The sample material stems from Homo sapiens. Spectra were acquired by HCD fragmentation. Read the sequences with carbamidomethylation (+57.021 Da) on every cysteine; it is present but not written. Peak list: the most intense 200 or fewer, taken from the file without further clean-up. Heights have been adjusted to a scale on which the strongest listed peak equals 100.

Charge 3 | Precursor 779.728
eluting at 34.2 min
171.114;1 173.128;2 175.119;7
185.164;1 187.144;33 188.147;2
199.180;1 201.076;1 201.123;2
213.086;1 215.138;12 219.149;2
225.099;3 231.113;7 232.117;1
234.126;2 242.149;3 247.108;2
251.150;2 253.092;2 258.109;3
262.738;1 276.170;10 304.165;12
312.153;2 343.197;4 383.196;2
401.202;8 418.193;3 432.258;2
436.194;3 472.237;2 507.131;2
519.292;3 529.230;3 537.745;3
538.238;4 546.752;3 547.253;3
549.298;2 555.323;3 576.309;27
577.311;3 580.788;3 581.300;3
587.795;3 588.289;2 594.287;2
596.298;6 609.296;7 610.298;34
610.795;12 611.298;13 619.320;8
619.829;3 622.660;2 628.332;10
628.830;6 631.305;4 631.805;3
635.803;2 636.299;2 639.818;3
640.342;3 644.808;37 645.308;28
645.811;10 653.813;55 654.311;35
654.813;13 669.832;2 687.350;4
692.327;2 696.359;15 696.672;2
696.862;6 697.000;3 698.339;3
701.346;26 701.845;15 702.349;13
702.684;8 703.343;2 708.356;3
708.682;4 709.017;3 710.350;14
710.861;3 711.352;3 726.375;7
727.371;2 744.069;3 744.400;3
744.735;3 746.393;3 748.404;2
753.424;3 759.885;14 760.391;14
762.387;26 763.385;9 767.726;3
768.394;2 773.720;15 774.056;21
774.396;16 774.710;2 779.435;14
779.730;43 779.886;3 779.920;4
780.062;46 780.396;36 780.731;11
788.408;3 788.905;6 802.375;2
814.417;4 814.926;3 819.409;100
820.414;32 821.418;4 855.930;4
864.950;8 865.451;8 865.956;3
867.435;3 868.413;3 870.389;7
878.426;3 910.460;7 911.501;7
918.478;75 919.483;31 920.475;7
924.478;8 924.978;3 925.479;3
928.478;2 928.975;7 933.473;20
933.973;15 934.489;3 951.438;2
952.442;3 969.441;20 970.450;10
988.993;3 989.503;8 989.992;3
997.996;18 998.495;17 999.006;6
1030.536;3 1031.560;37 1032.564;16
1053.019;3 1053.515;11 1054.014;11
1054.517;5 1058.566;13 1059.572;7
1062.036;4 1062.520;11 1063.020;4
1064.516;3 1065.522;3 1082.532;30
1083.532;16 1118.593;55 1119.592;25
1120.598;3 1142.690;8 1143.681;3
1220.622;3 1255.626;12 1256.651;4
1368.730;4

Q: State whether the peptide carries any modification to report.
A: No, none to report.

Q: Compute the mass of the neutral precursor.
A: Taking the proton mass 1.00728 off the m/z and then multiplying by 3 gives 2336.162 Da.

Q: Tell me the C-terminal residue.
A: Arginine, i.e. R.

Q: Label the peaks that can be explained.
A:
| m/z | ion |
|---|---|
| 175.12 | y1 +R |
| 432.26 | y4 +TVG |
| 519.29 | y5 +S |
| 576.31 | y6 +G |
| 762.39 | y7 +W |
| 819.41 | y8 +G |
| 918.48 | y9 +V |
| 1031.56 | y10 +I |
| 1118.59 | y11 +S |
| 628.33 | y12++ +H |
| 1368.73 | y13 +L |
| 814.42 | y15++ +CV |
| 864.95 | y16++ +T |
| 933.47 | y17++ +H |
| 998.00 | y18++ +E |
| 1062.04 | y19++ +Q |
| 708.36 | y19+++ |
| 215.14 | b2 +TL |
| 343.20 | b3 +Q |
| 472.24 | b4 +E |
| 609.30 | b5 +H |
| 710.35 | b6 +T |
| 870.39 | b7 +C |
| 969.44 | b8 +V |
| 1082.53 | b9 +L |
| 610.30 | b10++ +H |
| 653.81 | b11++ +S |
| 759.89 | b13++ +IV |
| 788.41 | b14++ +G |
| 1053.52 | b19++ |
| 802.38 | y8-NH3 |
| 401.20 | y8-H2O++ |
| 619.32 | y12-H2O++ |
| 619.83 | y12-NH3++ |
| 855.93 | y16-H2O++ |
| 924.48 | y17-H2O++ |
| 988.99 | y18-H2O++ |
| 1053.02 | y19-H2O++ |
| 692.33 | b6-H2O |
| 951.44 | b8-H2O |
| 1064.52 | b9-H2O |
| 644.81 | b11-H2O++ |
| 701.35 | b12-H2O++ |
| 187.14 | a2 |
| 581.30 | a5 |
| 773.72 | precursor-H2O+++ |
| 779.73 | precursor+++ |
| 173.13 | internal SI-CO |
| 201.12 | internal SI |
| 225.10 | internal HS |
| 242.15 | internal LQ |
| 251.15 | internal LH |
| 258.11 | internal QE |
| 188.15 | a2 M+1 |
| 577.31 | y6 M+1 |
| 610.80 | b10++ M+1 |
| 611.30 | b10++ M+2 |
| 628.83 | y12++ M+1 |
| 645.31 | b11-H2O++ M+1 |
| 645.81 | b11-H2O++ M+2 |
| 654.31 | b11++ M+1 |
| 654.81 | b11++ M+2 |
| 701.85 | b12-H2O++ M+1 |
| 702.35 | b12-H2O++ M+2 |
| 711.35 | b6 M+1 |
| 760.39 | b13++ M+1 |
| 763.39 | y7 M+1 |
| 774.06 | precursor-H2O+++ M+1 |
| 774.40 | precursor-H2O+++ M+2 |
| 780.06 | precursor+++ M+1 |
| 780.40 | precursor+++ M+2 |
| 780.73 | precursor+++ M+3 |
| 814.93 | y15++ M+1 |
| 820.41 | y8 M+1 |
| 821.42 | y8 M+2 |
| 865.45 | y16++ M+1 |
| 865.96 | y16++ M+2 |
| 919.48 | y9 M+1 |
| 924.98 | y17-H2O++ M+1 |
| 925.48 | y17-H2O++ M+2 |
| 933.97 | y17++ M+1 |
| 970.45 | b8 M+1 |
| 998.50 | y18++ M+1 |
| 1032.56 | y10 M+1 |
| 1054.01 | b19++ M+1 |
| 1054.52 | b19++ M+2 |
| 1065.52 | b9-H2O M+1 |
| 1083.53 | b9 M+1 |
| 1119.59 | y11 M+1 |
| 1120.60 | y11 M+2 |

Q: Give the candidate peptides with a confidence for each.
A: TLQEHTCVLHSIVGWGSTVGR, probability 99%